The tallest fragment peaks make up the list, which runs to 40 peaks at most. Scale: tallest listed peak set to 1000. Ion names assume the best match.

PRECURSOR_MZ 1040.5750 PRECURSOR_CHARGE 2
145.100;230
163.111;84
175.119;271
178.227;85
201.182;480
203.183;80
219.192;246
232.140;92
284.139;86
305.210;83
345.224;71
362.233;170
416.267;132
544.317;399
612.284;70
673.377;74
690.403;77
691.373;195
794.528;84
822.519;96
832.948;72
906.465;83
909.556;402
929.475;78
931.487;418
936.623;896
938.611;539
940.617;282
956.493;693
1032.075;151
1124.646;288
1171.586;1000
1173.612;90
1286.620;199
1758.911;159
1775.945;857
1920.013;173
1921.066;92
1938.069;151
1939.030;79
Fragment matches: {"175.119": "y1", "232.140": "y2", "345.224": "y3", "416.267": "y4", "544.317": "y5", "956.493": "y8", "1171.586": "y10", "1286.620": "y11", "362.233": "b1", "794.528": "b2", "909.556": "b3", "1124.646": "b5", "832.948": "b9²⁺", "1032.075": "parent-NH3²⁺", "284.139": "int PW", "305.210": "cleaved tag"}
Proposed sequence: [+304.2054]-GK[+304.2054]DSQPWEQALGR
ID confidence: firm, 99%
PTMs: an iTRAQ 8-plex tag on the N-terminus and an iTRAQ 8-plex tag on K2
Formula: C77[13C]14H146N26[15N]2O27
Monoisotopic mass: 2079.1323 Da
Explained intensity: 43%
Backbone bonds with an ion: 9 of 12
Protein: Apolipoprotein E (APOE, Q03247)
Protein positions: 37-49
Precursor neutral mass: 2079.135 Da
Stretches of unproven order: S4-Q5, P6-E8

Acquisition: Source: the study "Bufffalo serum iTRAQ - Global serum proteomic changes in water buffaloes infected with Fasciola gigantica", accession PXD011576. Origin (species): Bos taurus. The study examines how infection with the liver fluke Fasciola gigantica changes the serum proteome of water buffaloes, in search of diagnostic biomarkers. Infected and mock-infected buffaloes were sampled at 3, 42 and 70 days post-infection, and pooled serum samples were compared by iTRAQ 8-plex labelling. Selected proteins were then validated by PRM. Serum depleted of abundant proteins (ProteoMiner), trypsin digested, iTRAQ 8-plex labelled, pooled, high-pH reversed-phase fractionated; nanoLC C18 on Orbitrap Fusion Lumos, positive DDA. Proteolytic enzyme: trypsin. The spectra were recorded with HCD fragmentation.